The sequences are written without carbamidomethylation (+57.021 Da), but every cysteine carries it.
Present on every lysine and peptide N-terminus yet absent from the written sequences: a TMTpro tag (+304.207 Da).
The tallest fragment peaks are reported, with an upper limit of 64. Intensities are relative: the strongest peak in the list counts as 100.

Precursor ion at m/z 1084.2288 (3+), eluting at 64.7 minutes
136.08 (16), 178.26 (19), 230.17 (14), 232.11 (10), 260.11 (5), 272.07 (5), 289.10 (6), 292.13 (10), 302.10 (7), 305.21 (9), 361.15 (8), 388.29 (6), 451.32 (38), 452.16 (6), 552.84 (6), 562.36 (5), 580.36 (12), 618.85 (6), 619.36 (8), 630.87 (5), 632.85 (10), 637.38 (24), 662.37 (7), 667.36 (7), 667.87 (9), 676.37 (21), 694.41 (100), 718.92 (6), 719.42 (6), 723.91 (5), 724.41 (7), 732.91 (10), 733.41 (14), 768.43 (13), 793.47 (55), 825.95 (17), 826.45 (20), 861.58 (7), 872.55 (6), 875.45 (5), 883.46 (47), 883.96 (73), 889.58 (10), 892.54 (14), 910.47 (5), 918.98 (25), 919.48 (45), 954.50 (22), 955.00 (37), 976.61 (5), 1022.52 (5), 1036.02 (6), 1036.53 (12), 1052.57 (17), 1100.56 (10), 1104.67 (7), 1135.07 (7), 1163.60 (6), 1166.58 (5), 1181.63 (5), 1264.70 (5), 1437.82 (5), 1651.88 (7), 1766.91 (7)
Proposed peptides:
#1 RTLTISQCSLADDAAYQCVVGGEK (99%)
Mods: only the fixed ones | Elemental formula: C125[13C]14H230N34[15N]4O46S2 | Monoisotopic mass: 3249.6619 Da | Mass error: +0.8 ppm | Bonds covered: 19 of 23 | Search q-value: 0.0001 | Source protein: Myosin-binding protein C, cardiac-type (Mybpc3, O70468) | Location: 415-438
Peak annotations: 136.08 -> imm(Y) | 232.11 -> internal CV-CO | 260.11 -> internal CV | 289.10 -> internal QC | 292.13 -> internal YQ | 302.10 -> internal ADD | 305.21 -> intact tag | 361.15 -> internal CSL | 451.32 -> y(1) | 452.16 -> internal YQC | 552.84 -> b(7)++ | 580.36 -> y(2) | 632.85 -> b(8)++ | 637.38 -> y(3) | 667.36 -> b(9)-H2O++ | 667.87 -> b(9)-H2O++ M+1 | 676.37 -> b(9)++ | 694.41 -> y(4) | 723.91 -> b(10)-H2O++ | 724.41 -> b(10)-H2O++ M+1 | 732.91 -> b(10)++ | 733.41 -> b(10)++ M+1 | 768.43 -> b(11)++ | 793.47 -> y(5) | 825.95 -> b(12)++ | 826.45 -> b(12)++ M+1 | 861.58 -> a(5) | 872.55 -> b(5)-NH3 | 883.46 -> b(13)++ | 883.96 -> b(13)++ M+1 | 889.58 -> b(5) | 892.54 -> y(6) | 918.98 -> b(14)++ | 919.48 -> b(14)++ M+1 | 954.50 -> b(15)++ | 955.00 -> b(15)++ M+1 | 976.61 -> b(6) | 1036.02 -> b(16)++ | 1036.53 -> b(16)++ M+1 | 1052.57 -> y(7) | 1104.67 -> b(7) | 1163.60 -> y(8)-NH3 | 1264.70 -> b(8)

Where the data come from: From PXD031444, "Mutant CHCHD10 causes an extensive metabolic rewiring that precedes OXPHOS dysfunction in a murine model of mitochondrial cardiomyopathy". Sample: Mus musculus. Proteins were cut into peptides with trypsin. Instrument = Orbitrap Fusion Lumos; fragmentation = HCD.